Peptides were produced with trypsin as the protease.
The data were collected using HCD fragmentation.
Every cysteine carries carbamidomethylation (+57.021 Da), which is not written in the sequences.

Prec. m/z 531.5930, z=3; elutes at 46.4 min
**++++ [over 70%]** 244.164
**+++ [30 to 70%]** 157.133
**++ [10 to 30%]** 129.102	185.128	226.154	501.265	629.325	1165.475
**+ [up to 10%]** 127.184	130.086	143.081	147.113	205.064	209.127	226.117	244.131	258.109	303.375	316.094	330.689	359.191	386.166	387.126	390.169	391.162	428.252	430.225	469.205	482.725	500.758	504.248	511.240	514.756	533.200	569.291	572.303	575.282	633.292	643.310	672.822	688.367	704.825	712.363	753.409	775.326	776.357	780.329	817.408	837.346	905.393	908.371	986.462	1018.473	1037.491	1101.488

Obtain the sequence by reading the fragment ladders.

The neutral mass calculated from the precursor m/z 531.5930 and charge 3+ is 1591.757 Da.

Stepping through the y ions from the C-terminus, beginning from water plus a proton (19.018):
y1 147.113: +128.095 = K
y2 244.164: +97.051 = P
y3 359.191: +115.027 = D
y4 430.225: +71.034 = A
y5 501.265: +71.040 = A
y6 572.303: +71.038 = A
y7 629.325: +57.022 = G
y8 776.357: +147.032 = M(+15.99)
y9 905.393: +129.036 = E
y10 1018.473: +113.080 = L/I
End of the y ladder to MH+: 574.29 = an unresolved gap

Take a proton (1.007) as the start and read the b series from the N-terminus:
b2 185.128: +184.121 = maybe A + L/I; order not shown
b4 428.252: +243.124 = maybe D + K, or R + S; order not shown
b5 575.282: +147.030 = M(+15.99)
b6 688.367: +113.085 = L/I
b7 817.408: +129.041 = E

These steps get as far as <184.121><243.124>M(ox)LEM(ox)GAAADPK, leaving the gaps open. Read L as L or I.

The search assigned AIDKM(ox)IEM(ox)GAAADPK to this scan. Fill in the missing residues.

184.121 Da is AI, whose residues add up to 184.121.
243.124 Da is DK, whose residues add up to 243.122.
Calculated mass 1591.759 Da; observed 1591.757 Da.

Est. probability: 99%
Peaks accounted for:
  129.102 y1-H2O
  130.086 y1-NH3
  143.081 AA internal
  147.113 y1
  157.133 a2
  185.128 b2
  205.064 M(ox)G internal
  226.154 y2-H2O
  244.131 DK internal
  244.164 y2
  258.109 AAD internal
  359.191 y3
  390.169 M(ox)IE internal
  391.162 DKM(ox) internal
  428.252 b4
  430.225 y4
  482.725 b8²⁺
  501.265 y5
  504.248 IDKM(ox) internal
  511.240 b9²⁺
  572.303 y6
  575.282 b5
  629.325 y7
  672.822 y13-CH4SO²⁺
  688.367 b6
  704.825 y13²⁺
  712.363 y8-CH4SO
  753.409 b7-CH4SO
  776.357 y8
  817.408 b7
  905.393 y9
  1018.473 y10